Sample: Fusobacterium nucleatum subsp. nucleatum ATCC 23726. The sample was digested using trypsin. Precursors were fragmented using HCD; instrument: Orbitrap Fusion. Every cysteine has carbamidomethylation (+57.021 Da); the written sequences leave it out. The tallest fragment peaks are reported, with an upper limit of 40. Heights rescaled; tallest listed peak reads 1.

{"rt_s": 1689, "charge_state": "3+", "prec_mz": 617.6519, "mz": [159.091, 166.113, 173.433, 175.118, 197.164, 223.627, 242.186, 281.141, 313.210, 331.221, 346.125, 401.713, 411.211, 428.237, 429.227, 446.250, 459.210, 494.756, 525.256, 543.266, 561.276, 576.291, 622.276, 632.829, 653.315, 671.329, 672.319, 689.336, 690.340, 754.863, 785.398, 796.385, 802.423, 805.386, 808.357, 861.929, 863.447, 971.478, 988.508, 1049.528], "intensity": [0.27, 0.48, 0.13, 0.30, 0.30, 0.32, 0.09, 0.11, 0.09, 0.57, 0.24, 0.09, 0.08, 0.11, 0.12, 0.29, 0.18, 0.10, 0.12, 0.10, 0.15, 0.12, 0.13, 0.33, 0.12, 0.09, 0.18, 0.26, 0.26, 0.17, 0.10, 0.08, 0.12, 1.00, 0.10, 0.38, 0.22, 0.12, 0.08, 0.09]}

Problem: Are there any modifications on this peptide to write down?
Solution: Modified: yes (deamidation on N12).

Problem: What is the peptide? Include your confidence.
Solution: KITEDLYWIGAN[Deamidated]DRR
Certainty: firm

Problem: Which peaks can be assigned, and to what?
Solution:
805.386  y(13)++
331.221  y(2)
166.113  y(2)++
861.929  y(14)++
632.829  y(10)++
223.627  y(3)++
175.118  y(1)
446.250  y(3)
159.091  immonium W
690.340  y(11)++
689.336  y(6)
346.125  int(TED)
863.447  b(7)
672.319  y(6)-NH3
459.210  int(ITED)
754.863  y(12)++
561.276  y(4)
429.227  y(3)-NH3
576.291  y(9)++
971.478  y(8)-NH3
802.423  y(7)
428.237  y(3)-H2O
281.141  y(4)++
494.756  y(8)++
543.266  y(4)-H2O
785.398  y(7)-NH3
1049.528  b(8)
671.329  y(6)-H2O
242.186  b(2)
401.713  y(7)++
313.210  y(2)-H2O
988.508  y(8)
796.385  y(13)-H2O++

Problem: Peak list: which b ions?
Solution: b2, b7 and b8.

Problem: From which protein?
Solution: Metallo-beta-lactamase domain protein (HMPREF0397_1186, D5RDA1), residues 6 to 20.

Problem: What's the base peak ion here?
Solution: m/z 805.386: y(13)++, the last 13 residues (TEDLYWIGANDRR), charge 2+.